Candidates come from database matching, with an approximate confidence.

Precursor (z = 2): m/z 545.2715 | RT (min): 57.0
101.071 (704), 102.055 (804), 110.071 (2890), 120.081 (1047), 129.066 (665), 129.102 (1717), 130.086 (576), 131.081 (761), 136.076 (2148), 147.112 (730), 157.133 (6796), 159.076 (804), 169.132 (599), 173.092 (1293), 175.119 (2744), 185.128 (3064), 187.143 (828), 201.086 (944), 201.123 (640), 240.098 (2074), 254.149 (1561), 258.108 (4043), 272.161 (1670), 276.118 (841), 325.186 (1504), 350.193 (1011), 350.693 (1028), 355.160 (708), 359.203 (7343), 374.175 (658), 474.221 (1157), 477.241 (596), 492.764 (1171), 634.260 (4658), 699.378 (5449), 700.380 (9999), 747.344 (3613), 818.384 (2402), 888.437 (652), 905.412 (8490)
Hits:
- ALSALC[+57.0215]DPSR 0.99
Formula: C44H76N14O16S; Calculated monoisotopic mass: 1088.5284 Da; Share of listed intensity explained: 52%; Backbone bonds with an ion: 6 of 9; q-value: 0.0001; Species: Mus musculus; Neutral mass: 1088.528 Da; Stretches of unproven order: A1-L2, C6-D7, P8-S9
Ion assignments: {"131.081": "int SA-CO", "157.133": "a2", "159.076": "int SA", "175.119": "y1", "185.128": "b2", "201.123": "int LS", "254.149": "b3-H2O", "272.161": "b3", "325.186": "b4-H2O", "359.203": "y3", "374.175": "y6(2+)", "634.260": "y5", "747.344": "y6", "818.384": "y7", "905.412": "y8"}

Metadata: Biological source: Mus musculus. Enzymatic digestion was performed using trypsin.